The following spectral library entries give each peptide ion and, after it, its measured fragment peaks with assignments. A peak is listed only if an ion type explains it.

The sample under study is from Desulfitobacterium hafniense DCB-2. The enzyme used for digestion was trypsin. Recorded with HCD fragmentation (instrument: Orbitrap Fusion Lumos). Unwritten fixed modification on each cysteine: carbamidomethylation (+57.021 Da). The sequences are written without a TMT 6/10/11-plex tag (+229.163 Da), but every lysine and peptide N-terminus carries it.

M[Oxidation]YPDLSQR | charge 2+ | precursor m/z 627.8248
[
  136.077,6 Imm-Y
  158.093,6 y1-NH3
  175.120,29 y1
  230.172,42 tag ion
  286.153,9 y2-NH3
  303.180,5 y2
  373.186,8 y3-NH3
  377.209,7 b1
  476.274,26 b2-CH4SO
  503.297,78 y4
  540.274,6 b2
  595.826,100 precursor-CH4SO 2+
  688.355,76 b4-CH4SO
  698.352,6 y6-NH3
  715.378,20 y6
  752.354,11 b4
  801.440,13 b5-CH4SO
  861.416,7 y7-NH3
  878.443,19 y7
  888.473,10 b6-CH4SO
]
Certainty: very strong, 99%

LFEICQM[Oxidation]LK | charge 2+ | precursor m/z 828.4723
[
  230.171,100 tag ion
  315.261,28 a1
  343.256,39 b1
  376.278,35 y1
  462.331,13 a2
  489.363,18 y2
  490.325,21 b2
  572.400,22 y3-CH4SO
  591.374,15 a3
  619.369,62 b3
  700.461,9 y4-CH4SO
  704.457,9 a4
  732.452,25 b4
  796.472,74 precursor-CH4SO 2+
  860.490,27 y5-CH4SO
  864.489,10 a5
  892.484,20 b5
  973.576,17 y6-CH4SO
  992.546,11 a6
  1020.542,24 b6
  1102.620,10 y7-CH4SO
  1103.578,13 b7-CH4SO
  1249.687,23 y8-CH4SO
]
Certainty: very strong, 99%

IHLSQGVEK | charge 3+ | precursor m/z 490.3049
[
  101.072,3 Imm-Q
  110.072,15 Imm-H
  201.125,4 int LS
  216.100,6 int SQ
  230.173,45 tag ion
  240.663,34 b2 2+
  244.160,4 y2-H2O 2+
  251.153,4 int HL
  273.122,5 int SQG
  297.206,10 b3 2+
  315.263,20 a1
  331.717,21 b4-H2O 2+
  340.723,20 b4 2+
  343.258,58 b1
  376.281,40 y1
  386.237,5 y5-H2O 2+
  395.747,7 b5-H2O 2+
  404.753,5 b5 2+
  424.752,3 b6-NH3 2+
  433.264,12 b6 2+
  452.324,15 a2
  480.319,100 b2
  487.314,11 y2-H2O
  505.325,54 y2
  565.410,4 a3
  593.405,12 b3
  604.394,9 y3
  661.416,29 y4
  680.438,7 b4
  772.450,8 y5-NH3
  876.509,4 y6
]
Certainty: very strong, 99%